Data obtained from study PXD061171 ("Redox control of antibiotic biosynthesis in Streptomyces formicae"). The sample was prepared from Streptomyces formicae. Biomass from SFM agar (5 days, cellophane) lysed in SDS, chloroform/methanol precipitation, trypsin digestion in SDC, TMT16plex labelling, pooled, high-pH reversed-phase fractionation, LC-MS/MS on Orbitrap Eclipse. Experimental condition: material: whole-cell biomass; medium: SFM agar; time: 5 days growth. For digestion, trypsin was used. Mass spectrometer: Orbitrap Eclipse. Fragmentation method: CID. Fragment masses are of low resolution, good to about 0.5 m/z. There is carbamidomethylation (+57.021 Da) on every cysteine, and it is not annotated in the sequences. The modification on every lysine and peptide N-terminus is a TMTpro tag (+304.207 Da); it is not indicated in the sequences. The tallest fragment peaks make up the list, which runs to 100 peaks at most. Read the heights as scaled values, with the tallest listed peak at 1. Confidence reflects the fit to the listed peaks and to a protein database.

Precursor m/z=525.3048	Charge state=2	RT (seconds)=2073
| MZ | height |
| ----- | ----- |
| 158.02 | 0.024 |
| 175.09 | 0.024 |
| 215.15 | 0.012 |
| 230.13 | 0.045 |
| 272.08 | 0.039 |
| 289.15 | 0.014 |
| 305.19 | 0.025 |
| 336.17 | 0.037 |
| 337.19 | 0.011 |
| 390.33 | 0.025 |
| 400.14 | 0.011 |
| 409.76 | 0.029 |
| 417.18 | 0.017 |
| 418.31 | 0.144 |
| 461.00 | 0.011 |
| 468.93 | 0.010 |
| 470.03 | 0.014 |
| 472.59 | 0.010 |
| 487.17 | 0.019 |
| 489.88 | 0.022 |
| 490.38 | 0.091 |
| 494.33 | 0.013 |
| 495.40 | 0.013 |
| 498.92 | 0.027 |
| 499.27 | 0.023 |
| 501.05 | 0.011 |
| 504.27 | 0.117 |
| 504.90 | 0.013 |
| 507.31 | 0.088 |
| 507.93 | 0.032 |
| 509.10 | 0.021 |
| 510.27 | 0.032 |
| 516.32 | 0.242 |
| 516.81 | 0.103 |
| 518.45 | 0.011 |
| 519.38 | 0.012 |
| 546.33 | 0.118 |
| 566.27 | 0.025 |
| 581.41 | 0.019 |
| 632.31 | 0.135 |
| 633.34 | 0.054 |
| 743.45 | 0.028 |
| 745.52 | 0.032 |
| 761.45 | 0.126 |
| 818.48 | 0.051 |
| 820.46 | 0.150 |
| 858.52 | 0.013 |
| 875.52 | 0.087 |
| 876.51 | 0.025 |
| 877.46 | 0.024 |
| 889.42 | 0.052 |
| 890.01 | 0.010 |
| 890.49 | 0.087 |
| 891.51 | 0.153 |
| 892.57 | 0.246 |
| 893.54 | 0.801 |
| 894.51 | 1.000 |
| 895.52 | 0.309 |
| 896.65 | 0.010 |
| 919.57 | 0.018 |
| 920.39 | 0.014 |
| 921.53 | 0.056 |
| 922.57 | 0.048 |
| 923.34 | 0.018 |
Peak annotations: 175.09 is y1 +R; 504.27 is y5; 632.31 is y6 +Q; 418.31 is b1 +L; 546.33 is b2 +Q; 761.45 is b4 +SQ; 818.48 is b5 +G; 875.52 is b6 +G; 158.02 is y1-NH3; 272.08 is y3-NH3; 743.45 is b4-H2O; 390.33 is a1; 516.32 is p-H2O++; 876.51 is b6 M+1
ID: LQSQGGR, very strong
PTMs: only the fixed ones
Monoisotopic mass: 1048.5950 Da
Matched intensity: 23%
Cleavages seen: 5 of 6
Measured neutral mass: 1048.595 Da
Termini: one end was not made by the enzyme